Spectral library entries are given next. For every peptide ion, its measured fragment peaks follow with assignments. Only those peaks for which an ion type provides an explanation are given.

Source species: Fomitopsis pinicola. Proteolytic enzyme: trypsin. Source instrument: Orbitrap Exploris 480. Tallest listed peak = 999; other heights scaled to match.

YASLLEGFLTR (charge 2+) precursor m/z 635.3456
120.081: 211 Imm-F
136.076: 999 Imm-Y
173.128: 244 internal SL-CO
175.120: 227 y1
201.124: 142 internal SL
207.113: 618 a2
235.107: 503 b2
304.129: 242 b3-H2O
322.140: 355 b3
593.340: 600 y5
722.384: 640 y6
835.469: 680 y7
948.554: 227 y8
1035.576: 655 y9
How sure: 0.99

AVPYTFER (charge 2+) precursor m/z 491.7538
120.081: 352 Imm-F
136.076: 367 Imm-Y
143.118: 728 a2
171.113: 215 b2
175.119: 572 y1
397.695: 253 y6-H2O++
406.702: 367 y6++
451.238: 119 y3
514.274: 150 b5-H2O
552.276: 779 y4
715.341: 999 y5
812.402: 652 y6
How sure: 0.99

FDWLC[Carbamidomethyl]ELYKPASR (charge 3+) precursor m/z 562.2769
120.081: 999 Imm-F
136.076: 291 Imm-Y
159.091: 360 Imm-W
175.120: 92 y1
235.109: 103 a2
274.120: 59 internal LC[Carbamidomethyl]
290.082: 134 internal C[Carbamidomethyl]E
292.164: 49 internal YK
302.113: 69 internal DW
430.240: 331 y4
558.337: 84 y5
711.861: 94 y11++
721.397: 156 y6
963.523: 106 y8
1123.552: 198 y9
How sure: 0.99

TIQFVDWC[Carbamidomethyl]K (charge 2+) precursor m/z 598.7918
120.081: 703 Imm-F
129.102: 281 y1-H2O
147.113: 131 y1
187.144: 999 a2
197.129: 91 b2-H2O
215.139: 203 b2
242.151: 78 internal IQ
307.143: 207 y2
482.723: 170 y7-H2O++
493.223: 175 y3
608.248: 87 y4
707.319: 162 y5
854.393: 171 y6
965.422: 222 y7-NH3
982.450: 118 y7
How sure: 0.99

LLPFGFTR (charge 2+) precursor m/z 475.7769
120.081: 274 Imm-F
175.120: 199 y1
199.180: 476 a2
217.134: 531 internal PF-CO
245.127: 99 internal PF
362.694: 509 y6++
480.258: 702 y4
627.327: 648 y5
707.347: 86 y6-NH3
724.376: 999 y6
How sure: 0.98